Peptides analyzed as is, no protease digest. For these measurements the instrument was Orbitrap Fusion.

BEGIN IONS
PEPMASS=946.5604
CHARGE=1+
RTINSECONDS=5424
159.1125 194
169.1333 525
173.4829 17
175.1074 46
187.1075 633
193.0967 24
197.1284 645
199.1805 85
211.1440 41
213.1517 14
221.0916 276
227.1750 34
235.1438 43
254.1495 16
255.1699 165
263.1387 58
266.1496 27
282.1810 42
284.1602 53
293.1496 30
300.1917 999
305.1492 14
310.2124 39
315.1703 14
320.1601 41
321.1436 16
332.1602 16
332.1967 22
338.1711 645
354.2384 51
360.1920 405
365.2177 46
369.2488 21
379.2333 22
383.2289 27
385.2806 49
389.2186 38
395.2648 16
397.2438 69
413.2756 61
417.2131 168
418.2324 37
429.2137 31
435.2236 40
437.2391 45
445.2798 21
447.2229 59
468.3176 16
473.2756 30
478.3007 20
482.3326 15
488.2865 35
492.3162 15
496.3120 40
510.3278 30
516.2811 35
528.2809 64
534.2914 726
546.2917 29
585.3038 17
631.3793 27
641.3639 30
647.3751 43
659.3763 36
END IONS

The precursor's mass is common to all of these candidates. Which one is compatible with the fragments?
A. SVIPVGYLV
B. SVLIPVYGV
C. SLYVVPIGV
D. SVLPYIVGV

B fits best. A count of matched b and y ions gives 5 for A, 9 for B, 2 for C and 5 for D.

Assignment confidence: almost certain
Explained peaks: 159.1125: a2, 169.1333: internal PV-CO, 175.1074: y2, 187.1075: b2, 193.0967: internal YG-CO, 197.1284: internal PV, 199.1805: internal LI-CO, 211.1440: internal IP, 221.0916: internal YG, 227.1750: internal LI, 235.1438: internal VY-CO, 263.1387: internal VY, 300.1917: b3, 310.2124: internal IPV, 320.1601: y3-H2O, 338.1711: y3, 360.1920: internal PVY, 385.2806: a4, 395.2648: b4-H2O, 413.2756: b4, 417.2131: internal PVYG, 437.2391: y4, 473.2756: internal IPVY, 482.3326: a5, 492.3162: b5-H2O, 510.3278: b5, 534.2914: y5, 647.3751: y6